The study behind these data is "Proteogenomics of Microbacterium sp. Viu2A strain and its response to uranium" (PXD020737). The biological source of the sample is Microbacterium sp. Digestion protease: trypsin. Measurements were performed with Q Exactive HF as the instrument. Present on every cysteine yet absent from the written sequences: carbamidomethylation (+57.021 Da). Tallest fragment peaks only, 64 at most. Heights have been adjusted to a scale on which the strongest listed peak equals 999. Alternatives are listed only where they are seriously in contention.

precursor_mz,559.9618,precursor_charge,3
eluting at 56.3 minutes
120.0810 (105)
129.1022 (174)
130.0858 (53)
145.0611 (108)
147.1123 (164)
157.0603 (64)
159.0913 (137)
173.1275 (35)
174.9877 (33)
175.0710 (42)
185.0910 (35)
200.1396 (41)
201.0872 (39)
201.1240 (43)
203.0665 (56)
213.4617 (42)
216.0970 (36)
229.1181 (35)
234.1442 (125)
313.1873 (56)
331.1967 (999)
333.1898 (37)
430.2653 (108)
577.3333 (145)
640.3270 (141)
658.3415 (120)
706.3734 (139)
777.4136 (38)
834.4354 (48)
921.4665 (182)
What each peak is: y1 147.1123; y2 234.1442; y3 331.1967; y4 430.2653; y5 577.3333; y6 706.3734; y7 777.4136; y8 834.4354; y9 921.4665; b2 200.1396; b6 658.3415; y1-H2O 129.1022; y1-NH3 130.0858; y3-H2O 313.1873; b6-H2O 640.3270; int(SG) 145.0611; int(TV-CO) 173.1275; int(PS) 185.0910; int(AE) 201.0872; int(TV) 201.1240; int(SGA) 216.0970; int(DL) 229.1181; immonium F 120.0810
Suggested sequence: AKDLETVSGAEFVPSK
Match confidence: 0.99
Competing matches: none in contention
Mods: none
Molecular formula: C74H120N18O26
Mass error: +0.9 ppm
Bonds covered: 11 of 15
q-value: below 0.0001
Order not fixed by the main ion series: A1-K2, D3-T6